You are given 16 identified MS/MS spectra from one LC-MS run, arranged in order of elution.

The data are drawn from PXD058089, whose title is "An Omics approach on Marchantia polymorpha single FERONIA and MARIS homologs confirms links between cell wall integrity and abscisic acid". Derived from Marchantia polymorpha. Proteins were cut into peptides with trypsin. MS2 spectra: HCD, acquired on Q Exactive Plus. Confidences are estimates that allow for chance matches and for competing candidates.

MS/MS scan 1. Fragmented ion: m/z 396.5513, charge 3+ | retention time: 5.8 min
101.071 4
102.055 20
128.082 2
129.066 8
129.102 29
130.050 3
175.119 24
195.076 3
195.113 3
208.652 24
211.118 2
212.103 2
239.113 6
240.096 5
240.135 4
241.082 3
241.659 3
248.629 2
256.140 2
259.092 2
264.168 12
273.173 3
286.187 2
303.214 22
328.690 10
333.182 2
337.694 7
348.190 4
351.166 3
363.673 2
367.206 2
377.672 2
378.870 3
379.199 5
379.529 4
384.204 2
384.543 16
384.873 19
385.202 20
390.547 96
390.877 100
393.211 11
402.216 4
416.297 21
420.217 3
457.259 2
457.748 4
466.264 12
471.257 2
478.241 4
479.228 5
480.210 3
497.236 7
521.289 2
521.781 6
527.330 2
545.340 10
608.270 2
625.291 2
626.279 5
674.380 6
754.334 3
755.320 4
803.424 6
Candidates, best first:
1. QQKEEELKR (confidence 99%)
Precursor error: +1.2 ppm
Cleavages seen: 7 of 8
Peak identities: [(390.88, "parent-NH3+++"), (390.55, "parent-H2O+++"), (175.12, "y1+"), (208.65, "y3++"), (303.21, "y2+"), (416.30, "y3+"), (102.06, "E immonium"), (264.17, "y4-H2O++"), (466.26, "y7++"), (393.21, "y6-H2O++"), (328.69, "y5-H2O++"), (545.34, "y4+"), (497.24, "b4-NH3+"), (337.69, "y5++"), (521.78, "y8-NH3++"), (803.42, "y6+"), (674.38, "y5+"), (239.11, "b2-H2O+"), (240.10, "b2-NH3+"), (626.28, "b5-NH3+"), (101.07, "a1+"), (402.22, "y6++"), (457.75, "y7-NH3++"), (755.32, "b6-NH3+"), (273.17, "y4++"), (241.08, "internal-EE-H2O"), (754.33, "b6-H2O+"), (527.33, "y4-H2O+"), (248.63, "b4-H2O++"), (457.26, "y7-H2O++"), (367.21, "b3-H2O+"), (521.29, "y8-H2O++"), (286.19, "y2-NH3+"), (377.67, "b6-H2O++"), (625.29, "b5-H2O+"), (259.09, "internal-EE")]

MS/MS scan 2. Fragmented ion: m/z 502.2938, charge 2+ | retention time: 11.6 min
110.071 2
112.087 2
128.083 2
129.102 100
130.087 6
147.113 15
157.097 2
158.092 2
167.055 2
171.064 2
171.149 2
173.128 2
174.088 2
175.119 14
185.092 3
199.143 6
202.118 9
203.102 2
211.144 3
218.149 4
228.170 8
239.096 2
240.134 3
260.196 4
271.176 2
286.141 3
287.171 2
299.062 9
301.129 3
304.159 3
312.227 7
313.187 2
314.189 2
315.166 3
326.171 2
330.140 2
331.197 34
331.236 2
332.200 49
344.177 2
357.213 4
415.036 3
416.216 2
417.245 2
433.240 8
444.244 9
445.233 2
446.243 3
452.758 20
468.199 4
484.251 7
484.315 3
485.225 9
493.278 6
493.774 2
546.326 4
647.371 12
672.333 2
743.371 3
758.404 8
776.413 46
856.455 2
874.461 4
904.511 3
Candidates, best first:
1. VKETLTNAK (confidence 99%)
Precursor error: +2.1 ppm
Cleavages seen: 7 of 8
Peak identities: [(129.10, "y1-H2O+"), (776.41, "y7+"), (452.76, "y8++"), (147.11, "y1+"), (647.37, "y6+"), (444.24, "y8-NH3++"), (228.17, "b2+"), (433.24, "y4+"), (758.40, "y7-H2O+"), (130.09, "y1-NH3+"), (218.15, "y2+"), (546.33, "y5+"), (357.21, "b3+"), (904.51, "y8+"), (211.14, "b2-NH3+"), (315.17, "y3-NH3+"), (493.77, "parent-NH3++"), (416.22, "y4-NH3+")]

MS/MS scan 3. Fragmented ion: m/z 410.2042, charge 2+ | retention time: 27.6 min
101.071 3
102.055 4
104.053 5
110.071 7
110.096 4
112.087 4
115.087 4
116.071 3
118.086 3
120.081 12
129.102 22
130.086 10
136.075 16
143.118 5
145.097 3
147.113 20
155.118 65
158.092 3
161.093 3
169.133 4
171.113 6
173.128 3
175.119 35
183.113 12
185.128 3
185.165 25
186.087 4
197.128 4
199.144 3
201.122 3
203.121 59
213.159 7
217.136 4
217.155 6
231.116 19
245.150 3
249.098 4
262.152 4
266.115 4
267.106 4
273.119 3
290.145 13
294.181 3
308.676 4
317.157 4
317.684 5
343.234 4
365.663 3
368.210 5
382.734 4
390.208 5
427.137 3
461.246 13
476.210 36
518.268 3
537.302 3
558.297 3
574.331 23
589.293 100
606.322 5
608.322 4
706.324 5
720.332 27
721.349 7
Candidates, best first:
1. VMLGEDR (confidence 99%)
Precursor error: -2.2 ppm
Cleavages seen: 5 of 6
Peak identities: [(589.29, "y5+"), (203.12, "a2+"), (476.21, "y4+"), (175.12, "y1+"), (720.33, "y6+"), (231.12, "b2+"), (290.15, "y2+"), (171.11, "internal-LG"), (104.05, "M immonium"), (143.12, "internal-LG-CO"), (102.06, "E immonium"), (112.09, "R-NH3 immonium"), (158.09, "y1-NH3+"), (273.12, "y2-NH3+")]

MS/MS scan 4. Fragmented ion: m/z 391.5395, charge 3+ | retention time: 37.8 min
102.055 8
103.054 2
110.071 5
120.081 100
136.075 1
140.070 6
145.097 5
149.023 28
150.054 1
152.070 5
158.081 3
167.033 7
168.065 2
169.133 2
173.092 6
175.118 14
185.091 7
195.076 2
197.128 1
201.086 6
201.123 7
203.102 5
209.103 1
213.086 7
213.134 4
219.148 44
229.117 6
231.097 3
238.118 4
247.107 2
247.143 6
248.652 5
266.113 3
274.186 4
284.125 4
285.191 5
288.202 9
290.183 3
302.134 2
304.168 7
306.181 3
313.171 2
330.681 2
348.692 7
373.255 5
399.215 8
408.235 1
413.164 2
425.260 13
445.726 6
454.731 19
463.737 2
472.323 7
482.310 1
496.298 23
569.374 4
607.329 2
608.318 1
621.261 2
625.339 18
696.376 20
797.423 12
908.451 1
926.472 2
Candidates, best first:
1. FVETAEAHIR (confidence 99%)
Precursor error: -1.6 ppm
Cleavages seen: 8 of 9
Peak identities: [(120.08, "F immonium"), (219.15, "a2+"), (496.30, "y4+"), (696.38, "y6+"), (454.73, "y8-H2O++"), (625.34, "y5+"), (175.12, "y1+"), (425.26, "y3+"), (797.42, "y7+"), (288.20, "y2+"), (399.22, "y7++"), (102.06, "E immonium"), (201.12, "internal-VE-CO"), (348.69, "y6++"), (213.09, "internal-ET-H2O"), (304.17, "y5-H2O++"), (247.14, "b2+"), (201.09, "internal-AE"), (229.12, "internal-VE"), (173.09, "internal-TA"), (145.10, "internal-TA-CO"), (203.10, "internal-ET-CO"), (110.07, "H immonium"), (248.65, "y4++"), (213.13, "y3++"), (284.13, "internal-ETA-H2O"), (231.10, "internal-ET"), (313.17, "y5++"), (463.74, "y8++"), (607.33, "y5-H2O+"), (926.47, "y8+"), (302.13, "internal-ETA"), (209.10, "internal-AH"), (408.24, "y3-NH3+"), (908.45, "y8-H2O+"), (608.32, "y5-NH3+")]

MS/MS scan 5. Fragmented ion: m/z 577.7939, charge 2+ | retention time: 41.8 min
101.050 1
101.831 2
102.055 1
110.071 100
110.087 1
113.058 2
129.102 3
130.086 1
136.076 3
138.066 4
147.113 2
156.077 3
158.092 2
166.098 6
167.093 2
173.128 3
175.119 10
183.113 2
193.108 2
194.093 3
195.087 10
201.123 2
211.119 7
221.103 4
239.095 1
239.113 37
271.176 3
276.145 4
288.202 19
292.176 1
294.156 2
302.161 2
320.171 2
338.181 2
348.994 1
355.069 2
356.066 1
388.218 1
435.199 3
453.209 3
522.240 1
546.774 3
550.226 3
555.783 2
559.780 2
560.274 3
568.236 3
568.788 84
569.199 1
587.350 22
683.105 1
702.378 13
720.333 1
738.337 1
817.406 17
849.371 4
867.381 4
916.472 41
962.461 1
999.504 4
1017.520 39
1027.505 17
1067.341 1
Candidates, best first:
1. HTVDDGLELR (confidence 99%)
Precursor error: +0.4 ppm
Cleavages seen: 8 of 9
Peak identities: [(110.07, "H immonium"), (568.79, "parent-H2O++"), (916.47, "y8+"), (1017.52, "y9+"), (239.11, "b2+"), (587.35, "y5+"), (288.20, "y2+"), (817.41, "y7+"), (702.38, "y6+"), (175.12, "y1+"), (211.12, "a2+"), (221.10, "b2-H2O+"), (849.37, "b8-H2O+"), (999.50, "y9-H2O+"), (867.38, "b8+"), (568.24, "b5+"), (550.23, "b5-H2O+"), (453.21, "b4+"), (173.13, "internal-TV-CO"), (435.20, "b4-H2O+"), (271.18, "y2-NH3+"), (158.09, "y1-NH3+"), (201.12, "internal-TV"), (183.11, "internal-TV-H2O"), (338.18, "b3+"), (320.17, "b3-H2O+"), (102.06, "E immonium"), (738.34, "b7+"), (962.46, "b9-H2O+"), (720.33, "b7-H2O+")]

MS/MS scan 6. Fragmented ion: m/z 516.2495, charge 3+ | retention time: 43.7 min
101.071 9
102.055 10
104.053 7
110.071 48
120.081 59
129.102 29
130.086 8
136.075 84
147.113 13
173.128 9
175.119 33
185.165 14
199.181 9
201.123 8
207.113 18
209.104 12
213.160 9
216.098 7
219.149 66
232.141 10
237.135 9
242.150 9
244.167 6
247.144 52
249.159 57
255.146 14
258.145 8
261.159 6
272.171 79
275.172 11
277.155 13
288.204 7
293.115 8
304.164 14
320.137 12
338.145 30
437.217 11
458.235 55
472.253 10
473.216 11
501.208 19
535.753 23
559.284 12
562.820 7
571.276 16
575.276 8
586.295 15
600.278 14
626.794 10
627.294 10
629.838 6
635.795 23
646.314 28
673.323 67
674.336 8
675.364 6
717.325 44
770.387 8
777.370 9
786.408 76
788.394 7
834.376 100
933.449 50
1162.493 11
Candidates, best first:
1. IYEAHVGMSSAEPR (confidence 99%)
Precursor error: +1.4 ppm
Cleavages seen: 12 of 13
Peak identities: [(834.38, "y8+"), (136.08, "Y immonium"), (272.17, "y2+"), (249.16, "a2+"), (933.45, "y9+"), (110.07, "H immonium"), (717.33, "y13++"), (175.12, "y1+"), (338.15, "internal-EAH"), (646.31, "y6+"), (535.75, "y10++"), (635.80, "y12++"), (501.21, "internal-YEAH"), (571.28, "y11++"), (255.15, "y2-NH3+"), (277.16, "b2+"), (209.10, "internal-AH"), (320.14, "internal-EAH-H2O"), (559.28, "y5+"), (437.22, "internal-EAHV"), (472.25, "y4+"), (102.06, "E immonium"), (627.29, "y12-H2O++ M+1"), (626.79, "y12-H2O++"), (237.14, "internal-HV"), (293.12, "internal-YE"), (770.39, "b7+"), (104.05, "M immonium")]

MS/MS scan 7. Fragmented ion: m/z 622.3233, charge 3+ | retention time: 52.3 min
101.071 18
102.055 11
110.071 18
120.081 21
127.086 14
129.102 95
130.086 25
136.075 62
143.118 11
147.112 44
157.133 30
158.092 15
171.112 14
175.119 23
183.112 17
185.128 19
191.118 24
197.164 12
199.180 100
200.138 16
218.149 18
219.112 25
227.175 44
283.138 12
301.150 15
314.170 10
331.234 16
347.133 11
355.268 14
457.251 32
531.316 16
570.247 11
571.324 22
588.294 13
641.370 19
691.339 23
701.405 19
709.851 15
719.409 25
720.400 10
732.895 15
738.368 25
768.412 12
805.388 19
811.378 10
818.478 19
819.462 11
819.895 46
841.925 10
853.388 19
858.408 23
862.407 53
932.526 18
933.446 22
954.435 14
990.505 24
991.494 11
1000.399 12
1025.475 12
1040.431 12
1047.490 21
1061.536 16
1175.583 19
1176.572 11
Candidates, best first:
1. IIYGGSVNAGNC[Carbamidomethyl]AELAKK (confidence 90%)
Precursor error: -1.7 ppm
Cleavages seen: 7 of 17
Peak identities: [(199.18, "a2+"), (129.10, "y1-H2O+"), (136.08, "Y immonium"), (819.90, "y16++"), (147.11, "y1+"), (227.18, "b2+"), (738.37, "y15++"), (130.09, "y1-NH3+"), (990.51, "y9+"), (1175.58, "y11+"), (1061.54, "y10+"), (709.85, "y14++"), (301.15, "internal-SVN"), (588.29, "y11++"), (283.14, "internal-SVN-H2O"), (102.06, "E immonium"), (314.17, "internal-AEL"), (811.38, "y16-NH3++")]

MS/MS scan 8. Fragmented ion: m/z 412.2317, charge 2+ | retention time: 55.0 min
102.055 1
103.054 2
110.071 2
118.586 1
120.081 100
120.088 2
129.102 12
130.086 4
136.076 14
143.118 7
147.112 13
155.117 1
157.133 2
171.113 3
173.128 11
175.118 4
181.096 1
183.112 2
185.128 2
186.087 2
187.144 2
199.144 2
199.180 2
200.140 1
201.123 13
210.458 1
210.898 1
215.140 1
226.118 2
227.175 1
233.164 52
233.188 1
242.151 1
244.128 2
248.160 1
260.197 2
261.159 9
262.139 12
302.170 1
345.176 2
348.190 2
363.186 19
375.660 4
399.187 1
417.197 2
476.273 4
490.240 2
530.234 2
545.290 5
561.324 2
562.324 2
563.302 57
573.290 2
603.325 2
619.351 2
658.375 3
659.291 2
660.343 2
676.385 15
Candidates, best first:
1. FLSLTDK (confidence 99%)
Precursor error: +0.2 ppm
Cleavages seen: 6 of 6
Peak identities: [(120.08, "F immonium"), (563.30, "y5+"), (233.16, "a2+"), (363.19, "y3+"), (676.39, "y6+"), (147.11, "y1+"), (201.12, "internal-LS"), (129.10, "y1-H2O+"), (262.14, "y2+"), (173.13, "internal-LS-CO"), (261.16, "b2+"), (545.29, "y5-H2O+"), (130.09, "y1-NH3+"), (476.27, "y4+"), (658.38, "y6-H2O+"), (244.13, "y2-H2O+"), (562.32, "b5+"), (183.11, "internal-LS-H2O"), (417.20, "internal-SLTD"), (345.18, "y3-H2O+"), (187.14, "internal-LT-CO"), (348.19, "b3+"), (302.17, "internal-SLT"), (215.14, "internal-LT")]

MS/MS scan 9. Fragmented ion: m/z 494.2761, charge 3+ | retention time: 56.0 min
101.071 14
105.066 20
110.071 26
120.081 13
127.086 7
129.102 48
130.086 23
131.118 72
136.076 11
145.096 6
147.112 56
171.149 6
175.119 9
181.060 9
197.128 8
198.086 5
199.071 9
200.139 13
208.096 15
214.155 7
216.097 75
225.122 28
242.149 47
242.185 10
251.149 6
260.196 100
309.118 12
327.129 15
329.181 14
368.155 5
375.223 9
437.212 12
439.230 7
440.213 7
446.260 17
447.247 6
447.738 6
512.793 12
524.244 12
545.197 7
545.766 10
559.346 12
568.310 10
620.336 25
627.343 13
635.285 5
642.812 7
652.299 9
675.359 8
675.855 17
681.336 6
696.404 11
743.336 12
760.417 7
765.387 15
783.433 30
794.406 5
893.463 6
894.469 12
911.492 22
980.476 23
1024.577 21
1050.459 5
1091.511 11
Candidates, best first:
1. LQSQIQSHIADLK (confidence 99%)
Precursor error: +1.3 ppm
Cleavages seen: 11 of 12
Peak identities: [(260.20, "y2+"), (216.10, "internal-QS"), (147.11, "y1+"), (129.10, "y1-H2O+"), (242.15, "b2+"), (783.43, "y7+"), (225.12, "b2-NH3+"), (110.07, "H immonium"), (620.34, "y11++"), (130.09, "y1-NH3+"), (911.49, "y8+"), (1024.58, "y9+"), (675.86, "y12-NH3++"), (446.26, "y4+"), (329.18, "b3+"), (101.07, "Q immonium"), (512.79, "y9++"), (894.47, "y8-NH3+"), (437.21, "internal-HIAD"), (559.35, "y5+"), (696.40, "y6+"), (242.19, "y2-H2O+"), (568.31, "y10-NH3++"), (375.22, "y3+"), (675.36, "y12-H2O++"), (214.16, "a2+"), (440.21, "b4-NH3+"), (439.23, "b4-H2O+"), (447.74, "y8-NH3++"), (447.25, "y8-H2O++"), (251.15, "internal-HI"), (198.09, "internal-QS-H2O")]

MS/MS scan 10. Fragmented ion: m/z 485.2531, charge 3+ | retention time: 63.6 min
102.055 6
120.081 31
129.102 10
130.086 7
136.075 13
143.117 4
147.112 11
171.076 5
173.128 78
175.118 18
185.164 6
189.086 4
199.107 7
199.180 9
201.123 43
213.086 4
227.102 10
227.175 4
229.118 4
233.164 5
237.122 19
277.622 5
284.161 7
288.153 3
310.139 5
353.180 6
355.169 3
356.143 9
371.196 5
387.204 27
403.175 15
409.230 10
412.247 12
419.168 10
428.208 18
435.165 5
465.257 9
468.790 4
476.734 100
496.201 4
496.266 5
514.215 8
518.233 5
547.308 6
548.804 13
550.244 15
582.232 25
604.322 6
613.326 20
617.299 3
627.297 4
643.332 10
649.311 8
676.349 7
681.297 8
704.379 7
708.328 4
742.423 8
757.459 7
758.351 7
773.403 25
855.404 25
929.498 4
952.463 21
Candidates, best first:
1. SLSTIPPDFSPHR (confidence 99%)
Precursor error: +0.9 ppm
Cleavages seen: 9 of 12
Peak identities: [(476.73, "y8++"), (173.13, "a2+"), (201.12, "b2+"), (120.08, "F immonium"), (855.40, "y7+"), (952.46, "y8+"), (175.12, "y1+"), (428.21, "y7++"), (643.33, "y5+"), (409.23, "y3+"), (681.30, "internal-PDFSPH"), (758.35, "y6+"), (496.27, "y4+"), (371.20, "b4-H2O+"), (310.14, "internal-PPD"), (171.08, "internal-ST-H2O"), (213.09, "internal-PD"), (189.09, "internal-ST"), (288.15, "b3+")]

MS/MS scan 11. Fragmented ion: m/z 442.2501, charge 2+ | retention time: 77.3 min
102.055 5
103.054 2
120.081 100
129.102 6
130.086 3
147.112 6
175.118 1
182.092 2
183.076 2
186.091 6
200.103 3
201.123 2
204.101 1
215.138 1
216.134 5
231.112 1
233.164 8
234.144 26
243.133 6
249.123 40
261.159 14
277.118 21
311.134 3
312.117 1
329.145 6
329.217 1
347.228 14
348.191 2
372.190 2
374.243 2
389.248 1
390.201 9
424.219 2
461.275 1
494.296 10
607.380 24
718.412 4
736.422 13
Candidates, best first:
1. FELFISK (confidence 99%)
Precursor error: +0.6 ppm
Cleavages seen: 6 of 6
Peak identities: [(120.08, "F immonium"), (249.12, "a2+"), (234.14, "y2+"), (607.38, "y5+"), (277.12, "b2+"), (261.16, "internal-LF"), (347.23, "y3+"), (736.42, "y6+"), (494.30, "y4+"), (390.20, "b3+"), (233.16, "internal-LF-CO"), (147.11, "y1+"), (129.10, "y1-H2O+"), (243.13, "internal-EL"), (102.06, "E immonium"), (216.13, "y2-H2O+"), (718.41, "y6-H2O+"), (130.09, "y1-NH3+"), (201.12, "internal-IS"), (372.19, "b3-H2O+"), (374.24, "internal-LFI"), (348.19, "internal-FIS"), (461.28, "internal-LFIS"), (215.14, "internal-EL-CO"), (329.22, "y3-H2O+")]

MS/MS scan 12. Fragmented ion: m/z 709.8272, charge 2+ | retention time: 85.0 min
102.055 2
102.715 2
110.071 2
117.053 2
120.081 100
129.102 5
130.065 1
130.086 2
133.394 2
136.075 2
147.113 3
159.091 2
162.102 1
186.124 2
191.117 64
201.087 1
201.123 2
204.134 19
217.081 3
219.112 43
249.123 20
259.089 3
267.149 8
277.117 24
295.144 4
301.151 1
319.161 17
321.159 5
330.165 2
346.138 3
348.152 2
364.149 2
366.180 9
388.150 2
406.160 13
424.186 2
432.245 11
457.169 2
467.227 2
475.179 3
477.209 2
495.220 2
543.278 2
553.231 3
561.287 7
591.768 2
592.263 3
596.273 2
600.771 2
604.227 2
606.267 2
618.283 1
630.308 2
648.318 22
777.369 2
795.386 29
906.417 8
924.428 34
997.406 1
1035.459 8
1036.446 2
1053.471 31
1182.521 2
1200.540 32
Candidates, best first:
1. AFFEEFSELDGK (confidence 99%)
Precursor error: -0.2 ppm
Cleavages seen: 10 of 11
Peak identities: [(120.08, "F immonium"), (191.12, "a2+"), (219.11, "b2+"), (924.43, "y8+"), (1200.54, "y10+"), (1053.47, "y9+"), (795.39, "y7+"), (277.12, "internal-FE"), (648.32, "y6+"), (249.12, "internal-FE-CO"), (204.13, "y2+"), (319.16, "y3+"), (406.16, "internal-FEE"), (432.25, "y4+"), (366.18, "b3+"), (267.15, "internal-FF-CO"), (1035.46, "y9-H2O+"), (906.42, "y8-H2O+"), (561.29, "y5+"), (129.10, "y1-H2O+"), (295.14, "internal-FF"), (147.11, "y1+"), (592.26, "y10-NH3++"), (217.08, "internal-SE"), (553.23, "internal-FFEE"), (346.14, "internal-EFS-H2O"), (1036.45, "y9-NH3+"), (102.06, "E immonium"), (495.22, "b4+"), (364.15, "internal-EFS"), (186.12, "y2-H2O+"), (424.19, "internal-FFE"), (1182.52, "y10-H2O+"), (600.77, "y10++"), (543.28, "y5-H2O+"), (467.23, "a4+"), (388.15, "internal-FEE-H2O"), (477.21, "b4-H2O+"), (591.77, "y10-H2O++"), (777.37, "y7-H2O+"), (630.31, "y6-H2O+"), (330.17, "internal-SEL"), (130.09, "y1-NH3+"), (301.15, "y3-H2O+")]

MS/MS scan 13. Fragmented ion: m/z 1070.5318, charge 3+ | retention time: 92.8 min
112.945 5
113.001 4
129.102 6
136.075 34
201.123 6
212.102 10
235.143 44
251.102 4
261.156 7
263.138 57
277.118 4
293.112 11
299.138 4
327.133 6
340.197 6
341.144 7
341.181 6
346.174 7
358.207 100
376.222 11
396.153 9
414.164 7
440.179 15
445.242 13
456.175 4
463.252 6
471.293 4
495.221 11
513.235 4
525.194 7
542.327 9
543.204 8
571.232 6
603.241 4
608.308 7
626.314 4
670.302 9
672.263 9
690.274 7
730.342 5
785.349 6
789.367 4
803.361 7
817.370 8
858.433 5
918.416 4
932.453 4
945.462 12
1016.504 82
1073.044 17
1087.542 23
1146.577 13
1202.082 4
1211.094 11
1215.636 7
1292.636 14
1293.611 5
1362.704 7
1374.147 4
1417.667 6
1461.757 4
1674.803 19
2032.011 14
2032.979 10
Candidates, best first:
1. YVISYYEFIPAGDTEVFKPMTTDAIPNK (confidence 99%)
Precursor error: +1.8 ppm
Cleavages seen: 17 of 27
Peak identities: [(358.21, "y3+"), (1016.50, "y19++"), (263.14, "b2+"), (235.14, "a2+"), (136.08, "Y immonium"), (1087.54, "y10+"), (1073.04, "y20++"), (440.18, "internal-YEF"), (2032.01, "y19+"), (1292.64, "y23++"), (445.24, "b4-H2O+"), (1146.58, "y21++"), (1211.09, "y22++"), (376.22, "b3+"), (293.11, "internal-YE"), (212.10, "internal-PN"), (396.15, "internal-SYY-H2O"), (542.33, "y5+"), (543.20, "internal-SYYE"), (1362.70, "y12+"), (608.31, "b5-H2O+"), (414.16, "internal-SYY"), (341.14, "internal-PAGD"), (261.16, "y2+"), (1215.64, "y11+"), (1417.67, "y25++"), (129.10, "y1-H2O+"), (341.18, "y3-NH3+"), (201.12, "internal-IS"), (327.13, "internal-YY"), (571.23, "internal-PAGDTE"), (463.25, "b4+"), (340.20, "y3-H2O+"), (277.12, "internal-EF"), (603.24, "internal-YYEF"), (471.29, "y4+"), (932.45, "y17++"), (456.18, "internal-YYE"), (789.37, "b6+"), (251.10, "internal-SY"), (1374.15, "y24++"), (299.14, "internal-YY-CO"), (626.31, "b5+"), (918.42, "b7+"), (1202.08, "y22-H2O++"), (1461.76, "y13+")]

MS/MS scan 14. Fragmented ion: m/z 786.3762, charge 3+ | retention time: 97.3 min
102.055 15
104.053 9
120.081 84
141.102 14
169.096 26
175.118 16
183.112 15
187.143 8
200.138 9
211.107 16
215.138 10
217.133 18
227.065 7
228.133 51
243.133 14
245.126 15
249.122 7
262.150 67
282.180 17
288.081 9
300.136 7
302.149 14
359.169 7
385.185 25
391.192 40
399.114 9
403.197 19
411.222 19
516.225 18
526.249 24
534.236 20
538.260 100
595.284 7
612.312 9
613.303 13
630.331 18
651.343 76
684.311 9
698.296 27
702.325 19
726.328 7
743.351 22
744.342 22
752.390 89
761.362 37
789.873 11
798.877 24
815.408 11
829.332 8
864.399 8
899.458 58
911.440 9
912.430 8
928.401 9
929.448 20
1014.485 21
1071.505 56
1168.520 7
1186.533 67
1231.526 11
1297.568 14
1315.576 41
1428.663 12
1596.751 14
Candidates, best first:
1. LNPFGTMPALEDGDFTLFESR (confidence 99%)
Precursor error: +0.9 ppm
Cleavages seen: 15 of 20
Peak identities: [(538.26, "y4+"), (752.39, "y6+"), (120.08, "F immonium"), (651.34, "y5+"), (1186.53, "y10+"), (262.15, "y2+"), (899.46, "y7+"), (1071.51, "y9+"), (228.13, "b2+"), (1315.58, "y11+"), (391.19, "y3+"), (761.36, "b7+"), (169.10, "internal-PA"), (526.25, "internal-PALED"), (798.88, "y14++"), (744.34, "b7-NH3+"), (743.35, "b7-H2O+"), (1014.49, "y8+"), (929.45, "b9+"), (534.24, "internal-PFGTM"), (403.20, "internal-PFGT"), (411.22, "internal-PALE"), (282.18, "internal-PAL"), (175.12, "y1+"), (211.11, "b2-NH3+"), (245.13, "y2-NH3+"), (102.06, "E immonium"), (1297.57, "y11-H2O+"), (141.10, "internal-PA-CO"), (1596.75, "y14+"), (243.13, "internal-LE"), (302.15, "internal-PFG"), (1428.66, "y12+"), (789.87, "y14-H2O++"), (215.14, "internal-TL"), (288.08, "internal-DGD"), (200.14, "a2+"), (612.31, "b6-H2O+"), (911.44, "b9-H2O+"), (104.05, "M immonium"), (912.43, "b9-NH3+"), (187.14, "internal-TL-CO"), (864.40, "y15++"), (359.17, "internal-NPF"), (1168.52, "y10-H2O+"), (300.14, "internal-MPA"), (249.12, "internal-FT")]

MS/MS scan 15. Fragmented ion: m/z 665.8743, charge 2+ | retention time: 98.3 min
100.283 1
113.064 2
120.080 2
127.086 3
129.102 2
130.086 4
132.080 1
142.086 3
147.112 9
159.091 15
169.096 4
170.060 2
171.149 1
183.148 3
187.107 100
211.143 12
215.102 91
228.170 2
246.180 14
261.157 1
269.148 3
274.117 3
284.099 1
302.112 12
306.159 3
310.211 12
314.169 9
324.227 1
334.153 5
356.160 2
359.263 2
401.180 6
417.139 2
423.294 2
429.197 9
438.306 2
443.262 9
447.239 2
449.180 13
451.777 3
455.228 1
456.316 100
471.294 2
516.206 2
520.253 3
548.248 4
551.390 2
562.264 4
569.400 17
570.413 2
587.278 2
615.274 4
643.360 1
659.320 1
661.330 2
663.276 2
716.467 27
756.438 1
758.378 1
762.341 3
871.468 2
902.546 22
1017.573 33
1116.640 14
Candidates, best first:
1. DVVDWFIPLVK (confidence 99%)
Precursor error: +0.6 ppm
Cleavages seen: 9 of 10
Peak identities: [(187.11, "a2+"), (456.32, "y4+"), (215.10, "b2+"), (1017.57, "y8+"), (716.47, "y6+"), (902.55, "y7+"), (569.40, "y5+"), (159.09, "W immonium"), (246.18, "y2+"), (1116.64, "y9+"), (449.18, "internal-DWF"), (310.21, "internal-PLV"), (302.11, "internal-DW"), (211.14, "internal-IP"), (314.17, "b3+"), (443.26, "y7-NH3++"), (147.11, "y1+"), (429.20, "b4+"), (401.18, "internal-VDW"), (334.15, "internal-WF"), (562.26, "internal-DWFI"), (130.09, "y1-NH3+"), (615.27, "b5+"), (548.25, "internal-VDWF"), (183.15, "internal-IP-CO"), (451.78, "y7++"), (762.34, "b6+"), (274.12, "internal-DW-CO"), (306.16, "internal-WF-CO"), (129.10, "y1-H2O+"), (359.26, "y3+"), (587.28, "a5+"), (438.31, "y4-H2O+"), (228.17, "y2-H2O+"), (120.08, "F immonium"), (447.24, "internal-WFI"), (423.29, "internal-IPLV"), (471.29, "internal-FIPL"), (261.16, "internal-FI"), (324.23, "internal-IPL")]

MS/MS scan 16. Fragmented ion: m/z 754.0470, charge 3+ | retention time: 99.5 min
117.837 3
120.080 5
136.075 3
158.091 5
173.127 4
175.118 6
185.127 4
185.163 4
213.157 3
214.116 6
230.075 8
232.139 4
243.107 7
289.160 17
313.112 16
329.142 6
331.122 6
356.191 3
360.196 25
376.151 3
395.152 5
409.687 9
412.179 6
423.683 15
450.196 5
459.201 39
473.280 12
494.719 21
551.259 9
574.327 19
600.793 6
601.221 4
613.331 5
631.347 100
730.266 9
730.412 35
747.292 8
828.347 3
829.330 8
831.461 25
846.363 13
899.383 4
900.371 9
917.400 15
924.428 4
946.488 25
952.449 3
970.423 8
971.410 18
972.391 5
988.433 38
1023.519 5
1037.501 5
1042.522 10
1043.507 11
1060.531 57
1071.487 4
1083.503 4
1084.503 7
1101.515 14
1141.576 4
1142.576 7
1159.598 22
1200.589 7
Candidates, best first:
1. QNLDM[Oxidation]EVAALVNDTVGTLAGGR (confidence 99%)
Precursor error: +1.2 ppm
Cleavages seen: 18 of 21
Peak identities: [(631.35, "y7+"), (1060.53, "y11+"), (988.43, "b9+"), (730.41, "y8+"), (360.20, "y4+"), (946.49, "y10+"), (831.46, "y9+"), (1159.60, "y12+"), (574.33, "y6+"), (971.41, "b9-NH3+"), (289.16, "y3+"), (313.11, "internal-NDT-H2O"), (917.40, "b8+"), (1101.52, "b10+"), (846.36, "b7+"), (473.28, "y5+"), (1043.51, "y11-NH3+"), (1042.52, "y11-H2O+"), (730.27, "b6-NH3+"), (900.37, "b8-NH3+"), (829.33, "b7-NH3+"), (230.08, "internal-ND"), (747.29, "b6+"), (970.42, "b9-H2O+"), (243.11, "b2+"), (1142.58, "y12-NH3+"), (1200.59, "b11+"), (214.12, "internal-VN"), (329.14, "internal-VND"), (331.12, "internal-NDT"), (175.12, "y1+"), (158.09, "y1-NH3+"), (613.33, "y7-H2O+"), (899.38, "b8-H2O+"), (232.14, "y2+"), (1083.50, "b10-H2O+"), (185.16, "internal-LV-CO"), (601.22, "b5-NH3+"), (185.13, "internal-AL"), (356.19, "b3+"), (213.16, "internal-LV"), (828.35, "b7-H2O+"), (376.15, "internal-LDM[Oxidation]")]